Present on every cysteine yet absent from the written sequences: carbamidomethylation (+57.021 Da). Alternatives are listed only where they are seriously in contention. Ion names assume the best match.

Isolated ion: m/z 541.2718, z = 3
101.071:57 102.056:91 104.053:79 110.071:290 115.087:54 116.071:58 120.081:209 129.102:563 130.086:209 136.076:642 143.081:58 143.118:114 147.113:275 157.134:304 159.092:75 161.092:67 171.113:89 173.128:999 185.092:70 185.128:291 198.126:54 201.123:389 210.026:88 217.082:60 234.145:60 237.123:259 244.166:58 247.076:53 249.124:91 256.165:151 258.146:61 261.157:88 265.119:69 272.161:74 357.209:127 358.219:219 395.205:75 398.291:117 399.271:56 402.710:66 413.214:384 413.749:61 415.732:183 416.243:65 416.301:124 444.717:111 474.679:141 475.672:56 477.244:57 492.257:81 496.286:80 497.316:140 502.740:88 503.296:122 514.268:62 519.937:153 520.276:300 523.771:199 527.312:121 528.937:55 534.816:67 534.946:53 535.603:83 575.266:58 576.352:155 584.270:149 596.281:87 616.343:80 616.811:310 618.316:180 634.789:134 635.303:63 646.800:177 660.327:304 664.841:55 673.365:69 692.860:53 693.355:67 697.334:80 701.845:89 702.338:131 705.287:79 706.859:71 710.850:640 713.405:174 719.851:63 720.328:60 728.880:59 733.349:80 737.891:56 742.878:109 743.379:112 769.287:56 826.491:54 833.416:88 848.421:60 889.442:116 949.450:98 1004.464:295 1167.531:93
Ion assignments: imm. E (102.056) | imm. M (104.053) | imm. H (110.071) | y1-H2O (129.102) | y1-NH3 (130.086) | imm. Y (136.076) | y1 (147.113) | y6²⁺ (357.209) | y7²⁺ (413.749) | y12³⁺ (492.257) | parent-CH4SO³⁺ (519.937) | y9²⁺ (534.816) | parent-NH3³⁺ (535.603) | y5 (576.352) | y10²⁺ (616.343) | y11-NH3²⁺ (664.841) | y11²⁺ (673.365) | y6 (713.405) | y12-H2O²⁺ (728.880) | y12²⁺ (737.891) | y7 (826.491)
Top candidate: M(ox)ENYELIHSSRVK - 0.99
Precursor mass error: +0.4 ppm; Matched intensity: 24%; Cleavages seen: 8 of 12; Protein's organism: Homo sapiens; Measured neutral mass: 1620.794 Da

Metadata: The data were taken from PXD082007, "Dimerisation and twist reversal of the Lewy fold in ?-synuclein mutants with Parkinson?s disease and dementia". The sample was sourced from Homo sapiens. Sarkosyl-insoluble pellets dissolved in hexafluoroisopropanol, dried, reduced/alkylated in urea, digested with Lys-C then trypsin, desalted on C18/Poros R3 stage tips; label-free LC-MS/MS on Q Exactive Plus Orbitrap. Sample conditions: material: brain; extract: sarkosyl-insoluble fraction; clinical group: Parkinson's disease; method: label-free LC-MS/MS, Q Exactive Plus. Digestion of the proteins employed trypsin. How were the ions fragmented? By HCD.